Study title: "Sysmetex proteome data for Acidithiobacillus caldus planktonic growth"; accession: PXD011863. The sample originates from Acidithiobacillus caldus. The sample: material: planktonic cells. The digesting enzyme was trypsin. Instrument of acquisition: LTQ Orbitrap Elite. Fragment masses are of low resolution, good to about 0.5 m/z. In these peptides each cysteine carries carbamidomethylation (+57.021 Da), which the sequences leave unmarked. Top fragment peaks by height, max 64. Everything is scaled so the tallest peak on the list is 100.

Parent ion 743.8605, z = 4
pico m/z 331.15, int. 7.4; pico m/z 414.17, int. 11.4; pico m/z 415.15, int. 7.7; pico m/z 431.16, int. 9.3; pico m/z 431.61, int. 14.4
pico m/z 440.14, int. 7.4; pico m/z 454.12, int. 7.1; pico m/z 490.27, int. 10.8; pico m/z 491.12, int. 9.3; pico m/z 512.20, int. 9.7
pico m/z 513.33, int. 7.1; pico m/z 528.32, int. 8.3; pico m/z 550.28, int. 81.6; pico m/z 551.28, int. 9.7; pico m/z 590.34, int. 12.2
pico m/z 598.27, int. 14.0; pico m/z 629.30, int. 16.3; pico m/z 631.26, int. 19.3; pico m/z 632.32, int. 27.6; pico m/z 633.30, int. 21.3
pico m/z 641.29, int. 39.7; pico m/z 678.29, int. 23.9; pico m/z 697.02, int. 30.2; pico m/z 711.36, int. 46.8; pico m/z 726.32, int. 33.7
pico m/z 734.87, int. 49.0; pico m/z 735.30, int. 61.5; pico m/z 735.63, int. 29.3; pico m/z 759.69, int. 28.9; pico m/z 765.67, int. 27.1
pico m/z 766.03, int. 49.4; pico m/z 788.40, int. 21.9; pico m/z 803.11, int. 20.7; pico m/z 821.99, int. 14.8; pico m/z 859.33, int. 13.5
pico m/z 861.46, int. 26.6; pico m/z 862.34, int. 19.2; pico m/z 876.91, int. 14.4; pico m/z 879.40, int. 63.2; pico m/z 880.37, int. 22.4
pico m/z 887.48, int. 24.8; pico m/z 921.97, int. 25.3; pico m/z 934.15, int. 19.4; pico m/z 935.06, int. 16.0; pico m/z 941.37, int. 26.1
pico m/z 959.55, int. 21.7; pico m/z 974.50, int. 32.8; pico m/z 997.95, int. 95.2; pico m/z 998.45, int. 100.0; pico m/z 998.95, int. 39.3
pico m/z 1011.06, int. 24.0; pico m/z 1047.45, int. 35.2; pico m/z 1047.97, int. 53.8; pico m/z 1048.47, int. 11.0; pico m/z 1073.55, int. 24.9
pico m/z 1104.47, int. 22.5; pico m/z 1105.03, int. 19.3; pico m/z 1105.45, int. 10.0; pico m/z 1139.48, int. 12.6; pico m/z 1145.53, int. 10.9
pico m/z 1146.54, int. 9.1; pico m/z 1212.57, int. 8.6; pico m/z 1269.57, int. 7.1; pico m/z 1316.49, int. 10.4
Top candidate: AVYEALRGGLDFTKDDENVNSQPFMR
Posterior probability: 0.99
Modified residues: none | Molecular formula: C129H198N36O43S | Calculated mass: 2971.4134 Da | Precursor mass error: -0.2 ppm | Matched intensity: 36% | Backbone bonds with an ion: 9 of 25 | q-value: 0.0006 | Protein match: Ribulose bisphosphate carboxylase large chain (cbbL, A0A1E7YS71) | Residues: 180-205 | Species: Acidithiobacillus caldus | Neutral mass: 2971.413 Da
Ions assigned: 440.14 is y7^2+, 550.28 is y4, 551.28 is y4 13C, 629.30 is b6-H2O, 678.29 is y5, 726.32 is y12^2+, 766.03 is b21^3+, 861.46 is y7-H2O, 876.91 is b16^2+, 879.40 is y7, 880.37 is y7 13C, 941.37 is b17^2+, 998.45 is b18^2+, 1047.97 is b19^2+, 1104.47 is b20^2+, 1145.53 is b11, 1146.54 is b11 13C, 1212.57 is b22^2+